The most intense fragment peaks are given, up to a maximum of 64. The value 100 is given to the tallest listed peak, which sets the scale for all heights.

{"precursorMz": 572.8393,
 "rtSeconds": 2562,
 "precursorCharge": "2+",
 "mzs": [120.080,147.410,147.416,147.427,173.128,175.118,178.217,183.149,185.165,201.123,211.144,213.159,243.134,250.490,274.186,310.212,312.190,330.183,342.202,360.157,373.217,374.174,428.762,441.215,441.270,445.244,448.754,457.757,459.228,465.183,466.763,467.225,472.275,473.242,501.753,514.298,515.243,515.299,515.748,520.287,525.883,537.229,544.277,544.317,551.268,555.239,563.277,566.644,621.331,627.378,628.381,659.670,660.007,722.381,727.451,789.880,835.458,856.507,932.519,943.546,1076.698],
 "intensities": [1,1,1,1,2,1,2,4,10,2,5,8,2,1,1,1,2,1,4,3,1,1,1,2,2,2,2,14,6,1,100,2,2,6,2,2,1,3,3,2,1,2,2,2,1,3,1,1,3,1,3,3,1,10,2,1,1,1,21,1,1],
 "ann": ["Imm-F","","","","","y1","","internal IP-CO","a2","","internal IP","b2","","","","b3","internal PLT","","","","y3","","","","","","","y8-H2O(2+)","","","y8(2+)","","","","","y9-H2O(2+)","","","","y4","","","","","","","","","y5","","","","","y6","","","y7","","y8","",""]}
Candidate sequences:
1) VIPLTTFTPR 99%
Modified residues: none
Chemical formula: C54H89N13O14
Matched intensity: 69%
Residues whose order the peaks leave open: V1-I2, T8-P9

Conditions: Spectra were acquired by HCD fragmentation. Sample: chemically synthesised peptides.